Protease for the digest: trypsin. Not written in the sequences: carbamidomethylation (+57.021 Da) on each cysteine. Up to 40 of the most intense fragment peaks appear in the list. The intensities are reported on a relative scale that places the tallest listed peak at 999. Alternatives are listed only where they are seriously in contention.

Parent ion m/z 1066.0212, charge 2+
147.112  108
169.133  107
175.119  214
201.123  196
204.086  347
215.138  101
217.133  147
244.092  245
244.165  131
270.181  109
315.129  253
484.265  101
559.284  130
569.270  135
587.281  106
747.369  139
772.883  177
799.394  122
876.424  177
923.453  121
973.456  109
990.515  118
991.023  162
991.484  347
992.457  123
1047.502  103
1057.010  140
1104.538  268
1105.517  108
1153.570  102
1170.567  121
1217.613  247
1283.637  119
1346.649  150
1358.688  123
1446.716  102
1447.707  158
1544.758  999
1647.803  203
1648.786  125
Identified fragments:
175.119,y1 +R
876.424,y7
1104.538,y9 +LD
1217.613,y10 +L
1346.649,y11 +E
1447.707,y12 +T
1544.758,y13 +P
772.883,y13(2+)
923.453,y16(2+) +GPF
587.281,b6
569.270,b6-H2O
559.284,a6
1057.010,parent-H2O(2+)
244.092,internal-GEG
Candidate sequences:
1. VGEGPFPTELLDESGEWLR 99%
Molecular formula: C96H143N23O32
Precursor mass error: +0.4 ppm
Matched intensity: 46%
Cleavages seen: 8 of 18
Residues whose order the peaks leave open: V1-E3, G4-F6, L11-D12, E13-L18